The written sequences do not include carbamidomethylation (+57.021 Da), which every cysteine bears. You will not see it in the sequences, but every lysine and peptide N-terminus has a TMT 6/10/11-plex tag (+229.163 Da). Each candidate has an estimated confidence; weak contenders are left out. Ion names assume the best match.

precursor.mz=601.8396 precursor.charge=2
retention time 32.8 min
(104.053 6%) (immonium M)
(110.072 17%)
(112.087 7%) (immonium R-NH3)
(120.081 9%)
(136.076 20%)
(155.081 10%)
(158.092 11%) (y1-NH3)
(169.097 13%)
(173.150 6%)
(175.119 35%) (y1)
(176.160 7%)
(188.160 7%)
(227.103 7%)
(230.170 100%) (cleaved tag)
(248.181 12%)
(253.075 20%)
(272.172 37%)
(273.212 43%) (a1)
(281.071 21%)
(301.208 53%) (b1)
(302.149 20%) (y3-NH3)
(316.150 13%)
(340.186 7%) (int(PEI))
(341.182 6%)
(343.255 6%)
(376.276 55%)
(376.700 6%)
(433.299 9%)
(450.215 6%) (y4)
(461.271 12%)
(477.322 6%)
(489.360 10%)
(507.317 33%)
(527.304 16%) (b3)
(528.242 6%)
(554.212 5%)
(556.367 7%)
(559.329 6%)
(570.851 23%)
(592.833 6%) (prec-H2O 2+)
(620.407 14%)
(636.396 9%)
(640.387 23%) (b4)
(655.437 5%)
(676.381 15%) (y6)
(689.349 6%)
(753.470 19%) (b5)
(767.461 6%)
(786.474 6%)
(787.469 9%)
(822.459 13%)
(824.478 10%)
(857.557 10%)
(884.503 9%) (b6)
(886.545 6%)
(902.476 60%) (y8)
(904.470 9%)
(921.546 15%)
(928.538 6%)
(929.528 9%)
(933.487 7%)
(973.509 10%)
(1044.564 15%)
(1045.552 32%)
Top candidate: APEILMGSR (confidence 99%)
Modified residues: only the fixed ones | Chemical formula: C49[13C]4H92N13[15N]O15S | Theoretical neutral mass: 1201.6692 Da | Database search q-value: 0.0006

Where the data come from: The analysed material came from Mus musculus. The study compares brain proteomes of wobbler mice, a model of amyotrophic lateral sclerosis (ALS), with wild-type littermates. Samples were TMT-labelled, pooled and fractionated at high pH; each run is one fraction of the pooled mixture. Recorded for this sample: material: brain; tmt mix: wobbler and wild type; fraction: 12. Digest: trypsin. Measurements were performed with Q Exactive as the instrument.